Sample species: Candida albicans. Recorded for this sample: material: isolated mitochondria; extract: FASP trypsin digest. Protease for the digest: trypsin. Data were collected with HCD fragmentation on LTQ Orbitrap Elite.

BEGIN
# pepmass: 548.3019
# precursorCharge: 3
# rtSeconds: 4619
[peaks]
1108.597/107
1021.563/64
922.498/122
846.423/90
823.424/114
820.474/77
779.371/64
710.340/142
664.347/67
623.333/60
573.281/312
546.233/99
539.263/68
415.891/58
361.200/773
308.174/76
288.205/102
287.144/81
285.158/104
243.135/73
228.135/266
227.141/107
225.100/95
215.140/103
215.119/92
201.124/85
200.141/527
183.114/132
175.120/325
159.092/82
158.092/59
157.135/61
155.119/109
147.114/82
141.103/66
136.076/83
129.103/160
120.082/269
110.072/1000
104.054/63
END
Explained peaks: 110.072 = immonium H, 158.092 = y1-NH3, 159.092 = immonium W, 175.120 = y1, 200.141 = a2, 225.100 = int HS, 228.135 = b2, 285.158 = b3, 287.144 = y4(2+), 308.174 = int GIH, 361.200 = y2, 573.281 = y4, 623.333 = y10(2+), 710.340 = y5, 820.474 = b8, 823.424 = y6, 922.498 = y7, 1021.563 = y8, 1108.597 = y9
Proposed sequence: NIGIHSVVIHPDWR (99%)
Modifications: none
Elemental formula: C75H115N23O19
Precursor mass error: +6.0 ppm
Explained intensity: 68%
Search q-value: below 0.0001
Source protein: Polyamine acetyltransferase (CAALFM_C114500CA, A0A1D8PFY0)
Residues: 137-150
Protein's organism: Candida albicans
Observed mass: 1641.884 Da
Stretches of unproven order: N1-I2, P11-D12